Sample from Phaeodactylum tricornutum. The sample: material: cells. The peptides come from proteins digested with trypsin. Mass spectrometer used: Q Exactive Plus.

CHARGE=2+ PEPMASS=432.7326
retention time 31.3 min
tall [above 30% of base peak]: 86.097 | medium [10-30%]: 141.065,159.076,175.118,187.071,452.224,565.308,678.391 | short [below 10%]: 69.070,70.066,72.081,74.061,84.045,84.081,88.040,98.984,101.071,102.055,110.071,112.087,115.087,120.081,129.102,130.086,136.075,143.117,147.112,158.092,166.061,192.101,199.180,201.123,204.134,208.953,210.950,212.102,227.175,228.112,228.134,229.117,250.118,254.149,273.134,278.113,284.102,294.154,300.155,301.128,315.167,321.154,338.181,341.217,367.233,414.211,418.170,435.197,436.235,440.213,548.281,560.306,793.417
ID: ADLINYR
Confidence in the match: 99%
Elemental formula: C38H61N11O12
Error: +0.6 ppm
Protein: Uncharacterized protein (PTTT1_LOCUS17746, A0A8J9SU37)
Residues: 92-98
Species: Phaeodactylum tricornutum
Order not shown by the fragments: none
Labelled peaks: {"imm. L/I": 86.097, "imm. D": 88.040, "imm. R-NH3": 112.087, "imm. Y": 136.075, "y1-NH3": 158.092, "a2": 159.076, "y1": 175.118, "b2": 187.071, "int LI-CO": 199.180, "int DL-CO": 201.123, "int LI": 227.175, "int IN": 228.134, "int DL": 229.117, "int NY-CO": 250.118, "int NY": 278.113, "b3": 300.155, "y2-NH3": 321.154, "y2": 338.181, "int LIN": 341.217, "y3-NH3": 435.197, "y3": 452.224, "y4-NH3": 548.281, "y4": 565.308, "y5": 678.391, "y6": 793.417}